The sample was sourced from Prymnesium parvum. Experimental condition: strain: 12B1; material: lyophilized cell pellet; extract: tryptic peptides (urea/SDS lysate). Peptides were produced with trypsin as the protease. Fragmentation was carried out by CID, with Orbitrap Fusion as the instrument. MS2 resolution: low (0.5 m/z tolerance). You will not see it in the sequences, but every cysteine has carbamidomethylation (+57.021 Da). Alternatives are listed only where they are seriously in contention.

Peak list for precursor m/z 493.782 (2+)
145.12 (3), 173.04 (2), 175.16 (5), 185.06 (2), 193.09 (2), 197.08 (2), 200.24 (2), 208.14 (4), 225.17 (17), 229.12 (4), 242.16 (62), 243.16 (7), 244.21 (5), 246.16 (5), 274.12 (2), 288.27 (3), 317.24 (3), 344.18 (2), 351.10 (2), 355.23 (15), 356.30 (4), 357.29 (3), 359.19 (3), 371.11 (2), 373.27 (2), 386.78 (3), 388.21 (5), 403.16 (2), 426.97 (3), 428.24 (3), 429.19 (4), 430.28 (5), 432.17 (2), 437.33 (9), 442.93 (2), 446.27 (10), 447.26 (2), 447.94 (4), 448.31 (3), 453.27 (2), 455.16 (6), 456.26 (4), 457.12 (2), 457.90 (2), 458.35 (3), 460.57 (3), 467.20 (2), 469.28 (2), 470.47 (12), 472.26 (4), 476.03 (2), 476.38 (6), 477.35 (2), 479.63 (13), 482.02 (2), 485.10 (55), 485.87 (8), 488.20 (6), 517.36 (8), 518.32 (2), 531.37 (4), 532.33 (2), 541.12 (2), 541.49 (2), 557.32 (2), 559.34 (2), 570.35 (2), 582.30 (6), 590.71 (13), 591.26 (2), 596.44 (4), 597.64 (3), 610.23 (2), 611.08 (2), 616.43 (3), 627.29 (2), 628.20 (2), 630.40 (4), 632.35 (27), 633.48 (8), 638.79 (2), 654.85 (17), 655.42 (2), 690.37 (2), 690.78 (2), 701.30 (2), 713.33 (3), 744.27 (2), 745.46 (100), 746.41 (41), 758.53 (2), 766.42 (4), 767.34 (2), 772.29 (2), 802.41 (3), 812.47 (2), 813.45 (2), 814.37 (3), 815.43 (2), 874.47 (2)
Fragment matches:
m/z 175.16: y1+
m/z 225.17: b2-NH3+
m/z 242.16: b2+
m/z 288.27: y2+
m/z 355.23: b3+
m/z 356.30: b3+ 13C
m/z 359.19: y3+
m/z 437.33: y8++
m/z 446.27: y4+
m/z 447.26: y4+ 13C
m/z 453.27: b4-NH3+
m/z 470.47: b4+
m/z 485.10: prec-H2O++
m/z 517.36: y5+
m/z 518.32: y5+ 13C
m/z 632.35: y6+
m/z 633.48: y6+ 13C
m/z 745.46: y7+
m/z 746.41: y7+ 13C
Top candidate: LQLDASAIR (confident, 99%)
Monoisotopic mass: 985.5556 Da | Intensity explained: 59% | Measured neutral mass: 985.549 Da | Order taken from the database: none